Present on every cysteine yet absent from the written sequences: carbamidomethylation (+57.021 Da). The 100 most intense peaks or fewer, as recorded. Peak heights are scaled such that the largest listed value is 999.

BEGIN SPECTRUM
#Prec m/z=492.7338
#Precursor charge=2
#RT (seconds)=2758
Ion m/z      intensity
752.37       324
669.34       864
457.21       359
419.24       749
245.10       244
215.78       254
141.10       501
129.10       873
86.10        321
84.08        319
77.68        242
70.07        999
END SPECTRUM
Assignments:
70.07: immonium P
141.10: a2
245.10: int PM[+15.9949]
419.24: y3
457.21: y7++
669.34: y5
752.37: y6-CH4SO
Best match: APM[+15.9949]SYPFR
Assignment confidence: 90%
Close rivals: -
Formula: C45H65N11O12S
Theoretical neutral mass: 983.4535 Da
Mass error: -0.4 ppm
Matched intensity: 67%
Bond coverage: 3 of 7
Precursor neutral mass: 983.453 Da

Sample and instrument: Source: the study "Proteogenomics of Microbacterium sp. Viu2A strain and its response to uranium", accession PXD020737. Origin (species): Microbacterium sp. Sample conditions: strain: Viu2A. Digestion was done with trypsin. Source instrument: Q Exactive HF.